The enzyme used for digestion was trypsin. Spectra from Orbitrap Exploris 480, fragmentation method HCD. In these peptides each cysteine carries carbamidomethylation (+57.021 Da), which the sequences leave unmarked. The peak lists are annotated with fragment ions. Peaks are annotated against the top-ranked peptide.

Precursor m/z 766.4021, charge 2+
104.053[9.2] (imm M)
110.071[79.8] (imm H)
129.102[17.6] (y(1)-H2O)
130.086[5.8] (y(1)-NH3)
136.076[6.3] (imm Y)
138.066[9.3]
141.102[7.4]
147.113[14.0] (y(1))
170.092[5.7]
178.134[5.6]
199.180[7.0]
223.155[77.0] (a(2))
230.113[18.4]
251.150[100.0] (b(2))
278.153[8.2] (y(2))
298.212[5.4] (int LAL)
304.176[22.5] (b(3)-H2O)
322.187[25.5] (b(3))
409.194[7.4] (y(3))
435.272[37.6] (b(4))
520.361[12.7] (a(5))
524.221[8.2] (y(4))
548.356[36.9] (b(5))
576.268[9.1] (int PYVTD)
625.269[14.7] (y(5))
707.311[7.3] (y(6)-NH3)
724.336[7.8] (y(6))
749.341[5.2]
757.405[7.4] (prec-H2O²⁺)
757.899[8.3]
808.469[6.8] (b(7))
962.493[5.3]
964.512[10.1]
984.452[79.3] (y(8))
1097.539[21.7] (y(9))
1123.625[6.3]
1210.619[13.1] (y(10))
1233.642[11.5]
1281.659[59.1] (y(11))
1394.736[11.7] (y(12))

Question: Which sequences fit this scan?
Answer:
  HLALLPYVTDMMK [very strong, 99%]